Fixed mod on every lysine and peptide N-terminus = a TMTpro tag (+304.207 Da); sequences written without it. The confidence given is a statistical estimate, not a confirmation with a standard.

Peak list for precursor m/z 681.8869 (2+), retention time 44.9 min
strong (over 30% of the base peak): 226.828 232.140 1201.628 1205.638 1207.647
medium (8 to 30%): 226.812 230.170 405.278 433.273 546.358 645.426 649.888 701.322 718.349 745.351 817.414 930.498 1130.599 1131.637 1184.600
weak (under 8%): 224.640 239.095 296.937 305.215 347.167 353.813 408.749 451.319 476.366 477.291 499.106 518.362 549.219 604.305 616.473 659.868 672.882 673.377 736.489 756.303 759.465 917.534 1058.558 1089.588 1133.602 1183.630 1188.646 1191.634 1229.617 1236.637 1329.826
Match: QLVNGTVDGR, probability 99%
Mods: only the fixed ones | Elemental formula: C51[13C]7H100N16[15N]2O19 | Intensity explained: 42% | Bonds covered: 8 of 9 | Measured neutral mass: 1361.759 Da | Residues whose order the peaks leave open: G5-T6
What each peak is:
y2 232.14
b1 433.27
b2 546.36
b3 645.43
b8 1131.64
y9 930.50
y7 718.35
y8 817.41
y7-NH3 701.32
a1 405.28
cleaved tag 305.22
b4 759.47
precursor-NH3²⁺ 673.38
b6 917.53
y3 347.17
y6 604.31
a2 518.36
b9 1188.65
precursor-H2O²⁺ 672.88

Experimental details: The digest was prepared with trypsin. Mass spectrometer: Orbitrap Fusion Lumos.